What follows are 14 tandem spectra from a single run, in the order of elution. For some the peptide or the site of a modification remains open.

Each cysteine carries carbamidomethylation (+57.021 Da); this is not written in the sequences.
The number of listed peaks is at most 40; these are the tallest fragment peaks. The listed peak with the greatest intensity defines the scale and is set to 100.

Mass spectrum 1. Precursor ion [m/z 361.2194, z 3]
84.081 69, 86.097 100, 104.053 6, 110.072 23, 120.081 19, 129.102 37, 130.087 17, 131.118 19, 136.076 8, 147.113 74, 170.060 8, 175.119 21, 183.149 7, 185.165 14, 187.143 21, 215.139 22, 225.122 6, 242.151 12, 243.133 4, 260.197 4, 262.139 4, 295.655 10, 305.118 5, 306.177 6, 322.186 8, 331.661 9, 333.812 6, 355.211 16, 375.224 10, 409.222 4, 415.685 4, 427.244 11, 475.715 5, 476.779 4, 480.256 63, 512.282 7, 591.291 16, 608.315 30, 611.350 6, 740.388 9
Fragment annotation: 147.113 (y1+ +K); 262.139 (y2+ +D); 375.224 (y3+ +I); 512.282 (y4+ +H); 611.350 (y5+ +V); 306.177 (y5++); 740.388 (y6+ +E); 427.244 (y7++ +L); 476.779 (y8++ +V); 129.102 (y1-H2O+); 130.087 (y1-NH3+); 355.211 (parent-NH3+++); 84.081 (Imm-K-NH3); 86.097 (Imm-L/I); 110.072 (Imm-H)
Possible identities:
- KVLEVHIDK at M+1, probability 0.99
Modified residues: none | Residues whose order the peaks leave open: none

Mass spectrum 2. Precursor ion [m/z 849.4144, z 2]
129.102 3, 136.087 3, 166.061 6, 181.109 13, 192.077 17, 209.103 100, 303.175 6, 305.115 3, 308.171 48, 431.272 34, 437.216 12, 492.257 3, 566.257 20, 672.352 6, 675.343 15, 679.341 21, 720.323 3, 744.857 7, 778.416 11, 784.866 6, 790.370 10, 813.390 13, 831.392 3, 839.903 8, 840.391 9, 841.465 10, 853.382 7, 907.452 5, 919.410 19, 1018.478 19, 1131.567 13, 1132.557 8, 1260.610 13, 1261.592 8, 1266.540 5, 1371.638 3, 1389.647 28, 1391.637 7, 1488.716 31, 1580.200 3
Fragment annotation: 431.272 (y3+ +QRK); 675.343 (y5+ +ED); 790.370 (y6+ +D); 919.410 (y7+ +E); 1018.478 (y8+ +V); 1131.567 (y9+ +L); 1260.610 (y10+ +E); 1389.647 (y11+ +E); 1488.716 (y12+ +V); 744.857 (y12++); 813.390 (y13++ +H); 209.103 (b2+ +AH); 308.171 (b3+ +V); 437.216 (b4+ +E); 566.257 (b5+ +E); 679.341 (b6+ +L); 778.416 (b7+ +V); 907.452 (b8+ +E); 1266.540 (b11+ +DED); 129.102 (y1-H2O+); 1371.638 (y11-H2O+); 181.109 (a2+); 839.903 (parent-H2O++); 840.391 (parent-NH3++)
Possible identities:
- AHVEELVEDEDQRK at M+1, probability 0.99
Modified residues: none | Residues whose order the peaks leave open: E10-D11, Q12-K14

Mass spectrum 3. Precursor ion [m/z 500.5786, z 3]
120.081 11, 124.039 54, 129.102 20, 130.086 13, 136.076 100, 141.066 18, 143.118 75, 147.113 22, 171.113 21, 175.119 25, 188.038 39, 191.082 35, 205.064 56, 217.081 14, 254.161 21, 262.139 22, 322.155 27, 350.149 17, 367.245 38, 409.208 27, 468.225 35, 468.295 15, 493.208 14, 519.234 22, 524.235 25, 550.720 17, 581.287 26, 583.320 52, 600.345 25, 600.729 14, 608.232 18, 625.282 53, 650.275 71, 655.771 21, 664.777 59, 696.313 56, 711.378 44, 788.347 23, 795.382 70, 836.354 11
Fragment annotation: 147.113 (y1+ +K); 262.139 (y2+ +D); 409.208 (y3+ +F); 524.235 (y4+ +D); 625.282 (y5+ +T); 788.347 (y6+ +Y); 254.161 (b2+ +RP); 367.245 (b3+ +I); 468.295 (b4+ +T); 583.320 (b5+ +D); 711.378 (b6+ +Q); 129.102 (y1-H2O+); 130.086 (y1-NH3+); 175.119 (b3-H2O++); 120.081 (Imm-F); 136.076 (Imm-Y)
Possible identities:
- RPITDQYTDFDK at M+1, probability 0.99
Modified residues: none | Residues whose order the peaks leave open: R1-P2

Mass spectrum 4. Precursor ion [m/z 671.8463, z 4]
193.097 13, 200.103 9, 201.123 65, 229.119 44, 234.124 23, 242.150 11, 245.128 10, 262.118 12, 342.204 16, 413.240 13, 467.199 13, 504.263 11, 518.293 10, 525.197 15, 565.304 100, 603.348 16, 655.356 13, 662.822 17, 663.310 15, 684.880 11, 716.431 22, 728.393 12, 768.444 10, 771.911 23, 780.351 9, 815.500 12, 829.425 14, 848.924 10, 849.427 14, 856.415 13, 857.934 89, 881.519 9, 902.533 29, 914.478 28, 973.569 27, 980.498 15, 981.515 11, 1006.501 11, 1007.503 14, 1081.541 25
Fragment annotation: 518.293 (y4+); 655.356 (y5+ +H); 768.444 (y6+ +L); 881.519 (y7+ +L); 684.880 (y12++); 728.393 (y13++ +S); 771.911 (y14++ +S); 829.425 (y15++ +D); 857.934 (y16++ +G); 914.478 (y17++ +L); 229.119 (b2+ +DL); 342.204 (b3+ +L); 413.240 (b4+ +A); 856.415 (b8+); 848.924 (y16-H2O++); 849.427 (y16-NH3++); 201.123 (a2+); 242.150 (int. QL)
Possible identities:
- DLLANSNQLGDSSSSAELLLHENKK at M+1, probability 0.99
Modified residues: none | Residues whose order the peaks leave open: D1-L2, N5-Q8, S14-L18, E22-K25

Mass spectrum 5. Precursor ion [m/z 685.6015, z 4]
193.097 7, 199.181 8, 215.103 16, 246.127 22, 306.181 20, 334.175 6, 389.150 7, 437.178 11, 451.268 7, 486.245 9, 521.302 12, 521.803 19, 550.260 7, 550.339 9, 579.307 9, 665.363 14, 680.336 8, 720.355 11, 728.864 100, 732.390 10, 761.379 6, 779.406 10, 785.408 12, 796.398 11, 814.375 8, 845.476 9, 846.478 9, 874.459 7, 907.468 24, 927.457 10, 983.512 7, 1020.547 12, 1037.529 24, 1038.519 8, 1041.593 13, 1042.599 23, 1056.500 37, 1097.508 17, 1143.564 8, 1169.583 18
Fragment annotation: 451.268 (y3+ +YIR); 550.339 (y4+ +V); 665.363 (y5+ +D); 779.406 (y6+ +N); 907.468 (y7+ +Q); 1020.547 (y8+ +I); 579.307 (y9++ +H); 680.336 (y11++ +SD); 728.864 (y12++ +P); 486.245 (y12+++); 785.408 (y13++ +L); 814.375 (b7+); 927.457 (b8+ +L); 1056.500 (b9+ +E); 1169.583 (b10+ +L); 1037.529 (b18++); 720.355 (y12-NH3++); 215.103 (int. DV); 437.178 (int. PSDH); 550.260 (int. PSDHI)
Possible identities:
- VAEFHTELELLPSDHIQNDVYIR at M+1, probability 0.99
Modified residues: none | Residues whose order the peaks leave open: V1-E7, S13-D14, Y21-R23

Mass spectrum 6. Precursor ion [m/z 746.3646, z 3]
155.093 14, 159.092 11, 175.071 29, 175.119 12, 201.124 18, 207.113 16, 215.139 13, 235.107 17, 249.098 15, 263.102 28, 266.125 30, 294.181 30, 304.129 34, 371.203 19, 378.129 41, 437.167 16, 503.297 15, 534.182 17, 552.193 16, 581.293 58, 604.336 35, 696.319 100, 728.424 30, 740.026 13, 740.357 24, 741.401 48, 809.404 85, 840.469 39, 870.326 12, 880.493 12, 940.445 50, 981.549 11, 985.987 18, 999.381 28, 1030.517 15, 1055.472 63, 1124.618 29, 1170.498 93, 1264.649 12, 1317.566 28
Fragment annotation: 175.119 (y1+ +R); 503.297 (y4+ +LTN); 604.336 (y5+ +T); 741.401 (y6+ +H); 371.203 (y6++); 840.469 (y7+ +V); 1124.618 (y10+ +GNI); 985.987 (y17++); 266.125 (b2+ +HQ); 999.381 (b8+); 249.098 (b2-NH3+); 740.026 (parent-H2O+++); 740.357 (parent-NH3+++); 159.092 (Imm-W)
Possible identities:
- HQTDDSWEIGNIVHTLTNR at M+1, probability 0.99
Modified residues: none | Residues whose order the peaks leave open: H1-Q2, T3-E8, G10-I12, L16-N18

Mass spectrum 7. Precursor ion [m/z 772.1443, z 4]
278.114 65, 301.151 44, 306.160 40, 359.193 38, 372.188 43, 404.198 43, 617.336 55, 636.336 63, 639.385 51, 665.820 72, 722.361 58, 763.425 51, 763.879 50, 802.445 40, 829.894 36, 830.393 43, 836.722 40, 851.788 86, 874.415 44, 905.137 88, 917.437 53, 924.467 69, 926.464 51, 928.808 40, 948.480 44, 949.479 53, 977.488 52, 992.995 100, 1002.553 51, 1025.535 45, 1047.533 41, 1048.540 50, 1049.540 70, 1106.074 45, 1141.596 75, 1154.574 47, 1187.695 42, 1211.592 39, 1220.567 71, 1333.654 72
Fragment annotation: 617.336 (y11++); 924.467 (y17++); 992.995 (y18++ +H); 1049.540 (y19++ +I); 1106.074 (y20++ +L); 1141.596 (y21++ +A); 851.788 (y24+++ +GTI); 905.137 (y25+++ +C); 928.808 (y26+++ +A); 301.151 (b3+ +VSN); 372.188 (b4+ +A); 874.415 (b9+); 926.464 (b18++)
Possible identities:
- VSNACGTIALIHSIANNDDRINLAEGAFK at M+1, probability 0.90
Modified residues: only the fixed ones | Residues whose order the peaks leave open: V1-N3, G6-I8, S13-D18, D19-K29

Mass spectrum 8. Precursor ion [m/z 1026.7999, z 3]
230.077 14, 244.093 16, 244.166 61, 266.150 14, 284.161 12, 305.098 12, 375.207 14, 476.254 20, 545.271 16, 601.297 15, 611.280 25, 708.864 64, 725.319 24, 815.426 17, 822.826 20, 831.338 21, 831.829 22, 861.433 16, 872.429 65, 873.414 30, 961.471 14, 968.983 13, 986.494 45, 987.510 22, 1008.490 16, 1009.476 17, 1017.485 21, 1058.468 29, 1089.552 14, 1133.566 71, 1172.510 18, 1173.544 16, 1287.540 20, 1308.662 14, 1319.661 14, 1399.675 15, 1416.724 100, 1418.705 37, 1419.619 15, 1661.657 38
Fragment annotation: 244.166 (y2+ +PK); 375.207 (y3+ +M); 476.254 (y4+ +T); 815.426 (y7+ +PEI); 986.494 (y9+ +NG); 1133.566 (y10+ +F); 1319.661 (y12+ +SV); 1416.724 (y13+ +P); 708.864 (y13++); 611.280 (b6+); 725.319 (b7+ +N); 1058.468 (b9+ +FW); 1172.510 (b10+ +N); 1287.540 (b11+ +D); 1661.657 (b14+ +MNE); 831.338 (b14++); 822.826 (b14-NH3++); 230.077 (int. ND); 244.093 (int. NE); 266.150 (int. PSV-H2O); 284.161 (int. PSV); 545.271 (int. PSVFN)
Possible identities:
- GTTHDVNFWNDMNEPSVFNGPEITMPK at M+1, probability 0.99
Modified residues: none | Residues whose order the peaks leave open: G1-V6, F8-W9, M12-E14, S16-V17, N19-G20, P21-I23, P26-K27

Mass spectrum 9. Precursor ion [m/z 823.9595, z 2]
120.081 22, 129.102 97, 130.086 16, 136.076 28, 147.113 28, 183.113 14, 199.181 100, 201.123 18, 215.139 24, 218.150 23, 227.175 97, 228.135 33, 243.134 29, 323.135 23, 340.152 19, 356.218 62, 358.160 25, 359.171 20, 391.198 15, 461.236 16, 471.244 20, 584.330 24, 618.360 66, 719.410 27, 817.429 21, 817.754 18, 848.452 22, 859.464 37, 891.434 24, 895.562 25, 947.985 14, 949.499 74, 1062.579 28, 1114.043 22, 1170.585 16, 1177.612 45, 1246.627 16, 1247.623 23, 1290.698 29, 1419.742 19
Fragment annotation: 147.113 (y1+ +K); 618.360 (y5+); 719.410 (y6+ +T); 848.452 (y7+ +E); 949.499 (y8+ +T); 1062.579 (y9+ +I); 1177.612 (y10+ +D); 1290.698 (y11+ +L); 1419.742 (y12+ +E); 227.175 (b2+ +LL); 356.218 (b3+ +E); 584.330 (b5+ +LD); 129.102 (y1-H2O+); 130.086 (y1-NH3+); 199.181 (a2+); 215.139 (int. IT); 243.134 (int. LE); 340.152 (int. ELD-H2O); 358.160 (int. ELD); 359.171 (int. PNF); 471.244 (int. LELD); 120.081 (Imm-F)
Possible identities:
- LLELDITETPNFIK at M+1, probability 0.99
Modified residues: none | Residues whose order the peaks leave open: P10-I13

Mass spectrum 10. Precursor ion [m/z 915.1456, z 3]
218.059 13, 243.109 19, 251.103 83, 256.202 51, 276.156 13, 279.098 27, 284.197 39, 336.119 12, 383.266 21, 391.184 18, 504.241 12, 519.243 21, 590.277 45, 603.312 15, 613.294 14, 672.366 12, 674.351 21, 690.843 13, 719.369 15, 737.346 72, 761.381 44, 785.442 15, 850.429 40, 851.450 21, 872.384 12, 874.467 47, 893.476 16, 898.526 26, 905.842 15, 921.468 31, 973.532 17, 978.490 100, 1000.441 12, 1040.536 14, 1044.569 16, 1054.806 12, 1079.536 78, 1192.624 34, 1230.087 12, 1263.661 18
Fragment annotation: 276.156 (y2+ +EK); 391.184 (y3+ +D); 519.243 (y4+ +Q); 590.277 (y5+ +A); 737.346 (y6+ +F); 850.429 (y7+ +I); 921.468 (y8+ +A); 978.490 (y9+ +G); 1079.536 (y10+ +T); 1192.624 (y11+ +L); 1263.661 (y12+ +A); 785.442 (b7+); 898.526 (b8+ +I); 284.197 (int. LIG)
Possible identities:
- VKETVDLIGTSTSFALTGAIFAQDEK at M+2, probability 0.99
Modified residues: none | Residues whose order the peaks leave open: V1-L7, G9-F14, E25-K26

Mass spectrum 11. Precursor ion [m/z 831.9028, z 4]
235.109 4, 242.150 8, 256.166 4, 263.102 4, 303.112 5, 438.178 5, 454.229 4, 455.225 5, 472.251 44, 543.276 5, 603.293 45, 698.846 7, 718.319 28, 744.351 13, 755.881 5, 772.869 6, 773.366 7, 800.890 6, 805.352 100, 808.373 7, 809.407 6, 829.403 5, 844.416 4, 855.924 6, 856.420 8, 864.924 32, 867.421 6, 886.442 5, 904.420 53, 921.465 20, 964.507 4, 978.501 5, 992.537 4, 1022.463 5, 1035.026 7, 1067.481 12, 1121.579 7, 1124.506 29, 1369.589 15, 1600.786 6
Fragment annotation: 472.251 (y4+); 603.293 (y5+ +M); 718.319 (y6+ +D); 805.352 (y7+ +S); 904.420 (y8+ +V); 1067.481 (y9+ +Y); 1124.506 (y10+ +G); 1369.589 (y13+ +GGM); 256.166 (b3+ +LAA); 543.276 (b6+ +SEA); 744.351 (b14++); 1600.786 (b15+ +I); 800.890 (b15++); 864.924 (b16++ +Q); 921.465 (b17++ +I); 1035.026 (b20++ +LGG); 455.225 (y4-NH3+); 454.229 (b5-H2O+); 844.416 (b9-H2O+); 855.924 (b16-H2O++); 242.150 (int. IQ); 303.112 (int. GGMG); 856.420 (b16-H2O++ isotope)
Possible identities:
- LAASEAATFLSHQCIQILGGMGYVSDMPAER at M+1, probability 0.99
Modified residues: only the fixed ones | Residues whose order the peaks leave open: L1-A3, S4-A6, A7-C14, P28-R31

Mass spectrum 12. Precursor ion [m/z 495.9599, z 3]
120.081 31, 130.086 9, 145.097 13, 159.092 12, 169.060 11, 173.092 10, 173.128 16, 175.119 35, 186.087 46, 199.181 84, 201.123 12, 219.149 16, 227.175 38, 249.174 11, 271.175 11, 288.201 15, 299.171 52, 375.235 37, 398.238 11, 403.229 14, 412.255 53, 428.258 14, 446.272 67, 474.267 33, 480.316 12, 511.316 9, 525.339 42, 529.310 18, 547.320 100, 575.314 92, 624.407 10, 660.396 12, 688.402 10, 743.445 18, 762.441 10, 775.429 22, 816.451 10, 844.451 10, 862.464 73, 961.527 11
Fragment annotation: 175.119 (y1+ +R); 288.201 (y2+ +L); 375.235 (y3+ +S); 446.272 (y4+ +A); 547.320 (y5+ +T); 775.429 (y7+ +S[+27.9949]I); 862.464 (y8+ +S); 961.527 (y9+ +V); 227.175 (b2+ +LI); 412.255 (b4+ +GQ); 525.339 (b5+ +I); 624.407 (b6+ +V); 271.175 (y2-NH3+); 428.258 (y4-H2O+); 529.310 (y5-H2O+); 844.451 (y8-H2O+); 199.181 (a2+); 145.097 (int. TA-CO); 173.092 (int. TA); 173.128 (int. SL-CO); 186.087 (int. GQ); 201.123 (int. SL); 299.171 (int. IGQ); 398.238 (int. GQIV)
Possible identities:
- LIGQIVSS[+27.9949]ITASLR, probability 0.65
- LIGQIVSSIT[+27.9949]ASLR, probability 0.10
- LIGQIVSSITAS[+27.9949]LR, probability 0.10
Positional isomers that this scan does not fully resolve.

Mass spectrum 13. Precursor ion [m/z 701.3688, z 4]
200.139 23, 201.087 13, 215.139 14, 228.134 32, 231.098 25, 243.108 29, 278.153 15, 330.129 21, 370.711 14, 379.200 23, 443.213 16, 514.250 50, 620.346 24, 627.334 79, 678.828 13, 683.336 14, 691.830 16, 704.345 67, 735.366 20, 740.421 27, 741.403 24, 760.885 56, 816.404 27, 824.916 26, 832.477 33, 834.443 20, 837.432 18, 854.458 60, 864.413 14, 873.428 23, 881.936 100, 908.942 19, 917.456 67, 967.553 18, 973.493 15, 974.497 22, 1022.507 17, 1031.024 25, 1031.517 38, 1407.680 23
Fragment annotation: 278.153 (y2+ +MK); 379.200 (y3+ +T); 620.346 (y5+ +LQ); 735.366 (y6+ +D); 834.443 (y7+ +V); 1407.680 (y12+); 704.345 (y12++); 760.885 (y13++ +L); 824.916 (y14++ +Q); 881.936 (y15++ +N); 917.456 (y16++ +A); 1031.024 (y18++ +NL); 514.250 (b5+); 627.334 (b6+ +L); 740.421 (b7+ +I); 854.458 (b8+ +N); 967.553 (b9+ +L); 816.404 (y14-NH3++); 873.428 (y15-NH3++); 908.942 (y16-NH3++); 1022.507 (y18-NH3++); 837.432 (b8-NH3+); 200.139 (int. IN-CO); 201.087 (int. AE); 228.134 (int. IN); 243.108 (int. NQ); 330.129 (int. AEE); 443.213 (int. AEEL); 1031.517 (y18++ isotope)
Possible identities:
- IAAEELINLANQLSNDEKVDLQTMK at M+2, probability 0.99
Modified residues: none | Residues whose order the peaks leave open: I1-E5, S14-K18, L21-Q22, M24-K25

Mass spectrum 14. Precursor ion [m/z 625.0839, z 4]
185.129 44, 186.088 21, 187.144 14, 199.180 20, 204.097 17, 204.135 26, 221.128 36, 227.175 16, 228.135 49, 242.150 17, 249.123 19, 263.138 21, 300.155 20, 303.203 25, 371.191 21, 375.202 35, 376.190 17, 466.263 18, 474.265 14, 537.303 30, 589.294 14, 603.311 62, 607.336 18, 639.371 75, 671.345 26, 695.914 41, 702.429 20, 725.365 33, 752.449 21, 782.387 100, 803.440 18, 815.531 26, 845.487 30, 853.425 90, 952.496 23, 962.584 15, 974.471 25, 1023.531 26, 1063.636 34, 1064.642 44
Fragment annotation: 204.135 (y2+ +GK); 303.203 (y3+ +V); 466.263 (y4+ +Y); 537.303 (y5+ +A); 725.365 (y7+ +GM); 782.387 (y8+ +G); 853.425 (y9+ +A); 952.496 (y10+ +V); 1023.531 (y11+ +A); 228.135 (b2+ +LN); 375.202 (b3+ +F); 603.311 (b5+ +ID); 185.129 (int. LA); 186.088 (int. GQ); 242.150 (int. GLA); 263.138 (int. YV); 376.190 (int. FID)
Possible identities:
- LNFIDVGTGSLGQGLAVAGGMAYVGK at M+2, probability 0.90
Modified residues: none | Residues whose order the peaks leave open: L1-N2, I4-D5, V6-L15, G20-M21, G25-K26

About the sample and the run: Sample from Psylliodes chrysocephalus. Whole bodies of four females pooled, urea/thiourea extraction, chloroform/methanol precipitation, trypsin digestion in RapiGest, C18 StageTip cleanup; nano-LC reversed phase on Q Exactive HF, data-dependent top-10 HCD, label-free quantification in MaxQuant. Experimental condition: material: whole body, adult females (pool of 4). The digestion used trypsin. Fragmentation was carried out by HCD.